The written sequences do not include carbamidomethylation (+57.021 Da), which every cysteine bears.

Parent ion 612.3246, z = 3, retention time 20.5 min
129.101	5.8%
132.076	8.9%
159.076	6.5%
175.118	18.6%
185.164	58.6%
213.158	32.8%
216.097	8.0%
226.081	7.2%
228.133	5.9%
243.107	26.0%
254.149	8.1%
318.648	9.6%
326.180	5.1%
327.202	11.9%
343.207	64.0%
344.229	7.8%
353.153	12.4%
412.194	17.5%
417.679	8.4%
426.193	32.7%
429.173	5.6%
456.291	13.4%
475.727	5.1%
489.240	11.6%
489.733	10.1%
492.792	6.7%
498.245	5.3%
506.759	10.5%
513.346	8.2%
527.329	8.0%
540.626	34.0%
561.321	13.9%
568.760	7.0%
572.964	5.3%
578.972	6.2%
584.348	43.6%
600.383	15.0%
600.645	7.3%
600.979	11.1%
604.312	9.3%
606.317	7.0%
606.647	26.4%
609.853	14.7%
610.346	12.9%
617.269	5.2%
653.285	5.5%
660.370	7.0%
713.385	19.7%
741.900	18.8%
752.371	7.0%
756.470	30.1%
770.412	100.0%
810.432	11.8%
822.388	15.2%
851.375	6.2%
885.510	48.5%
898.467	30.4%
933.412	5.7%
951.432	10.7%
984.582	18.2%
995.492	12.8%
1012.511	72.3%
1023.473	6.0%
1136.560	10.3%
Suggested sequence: TNHYTPHVEGVSPLKR
Conf.: 0.99
Modifications: none | Chemical formula: C81H127N25O24 | Theoretical neutral mass: 1833.9486 Da | Matched intensity: 34% | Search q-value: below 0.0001 | Protein match: Putative H/ACA ribonucleoprotein complex subunit 4 (dkc-1, O17919) | Species: Caenorhabditis elegans | Observed mass: 1833.952 Da | Stretches of unproven order: T1-N2, P13-K15
Annotated peaks: y(1) (175.118); y(4) (513.346); y(5) (600.383); y(7) (756.470); y(8) (885.510); y(9) (984.582); y(9)++ (492.792); y(10)++ (561.321); y(11)++ (609.853); y(12)++ (660.370); y(13)++ (741.900); y(14)++ (810.432); y(14)+++ (540.626); b(2) (216.097); b(3) (353.153); b(5) (617.269); b(7) (851.375); b(7)++ (426.193); b(8)++ (475.727); b(10)++ (568.760); b(7)-NH3++ (417.679); b(8)-NH3 (933.412); b(12)-NH3++ (653.285); parent-H2O+++ (606.317); parent-NH3+++ (606.647)

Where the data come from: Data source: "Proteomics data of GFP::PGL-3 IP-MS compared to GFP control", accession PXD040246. Organism(s): Caenorhabditis elegans. Experimental condition: material: embryos; treatment: heat stress (26 °C); extract: GFP-Trap immunoprecipitation. Enzyme used for proteolysis: trypsin. Run on Orbitrap Exploris 480, fragmented with HCD.